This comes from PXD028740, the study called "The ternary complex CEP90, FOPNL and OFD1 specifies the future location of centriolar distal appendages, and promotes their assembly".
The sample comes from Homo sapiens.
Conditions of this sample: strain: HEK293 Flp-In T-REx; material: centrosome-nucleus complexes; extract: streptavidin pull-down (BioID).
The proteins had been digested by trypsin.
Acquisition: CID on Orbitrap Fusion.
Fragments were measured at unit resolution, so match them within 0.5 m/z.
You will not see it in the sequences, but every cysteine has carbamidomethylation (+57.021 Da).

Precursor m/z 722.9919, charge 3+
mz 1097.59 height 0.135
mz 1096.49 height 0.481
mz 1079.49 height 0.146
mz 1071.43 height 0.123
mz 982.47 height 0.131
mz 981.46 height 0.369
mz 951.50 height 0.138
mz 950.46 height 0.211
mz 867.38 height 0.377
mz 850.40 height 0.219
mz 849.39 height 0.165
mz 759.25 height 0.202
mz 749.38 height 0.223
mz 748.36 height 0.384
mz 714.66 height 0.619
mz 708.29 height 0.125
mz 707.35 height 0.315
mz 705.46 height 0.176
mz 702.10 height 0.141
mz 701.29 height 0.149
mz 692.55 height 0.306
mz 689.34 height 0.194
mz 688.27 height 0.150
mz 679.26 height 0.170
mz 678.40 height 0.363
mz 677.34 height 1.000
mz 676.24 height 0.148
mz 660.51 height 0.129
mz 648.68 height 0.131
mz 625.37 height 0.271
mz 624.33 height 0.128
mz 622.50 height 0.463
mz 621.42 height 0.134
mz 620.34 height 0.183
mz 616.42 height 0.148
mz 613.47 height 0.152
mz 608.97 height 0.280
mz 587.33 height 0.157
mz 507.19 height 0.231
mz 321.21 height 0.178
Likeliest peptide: AAEETGEALSEETTAGEQSTR (fairly confident)
PTMs: none
Share of listed intensity explained: 35%
Cleavages seen: 9 of 20
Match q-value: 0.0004
Protein: Guanine nucleotide-binding protein-like 3 (GNL3, Q9BVP2)
Location: 508-528
Protein's organism: Homo sapiens
Precursor neutral mass: 2165.954 Da
Stretches of unproven order: A1-E7, S10-E11, E17-R21
Ions assigned: 620.34 -> y5; 648.68 -> y12^2+; 677.34 -> y6; 678.40 -> y6 iso1; 688.27 -> b7; 701.29 -> b14-18^2+; 748.36 -> y7; 749.38 -> y7 iso1; 759.25 -> b8; 849.39 -> y8; 950.46 -> y9; 951.50 -> y9 iso1; 1079.49 -> y10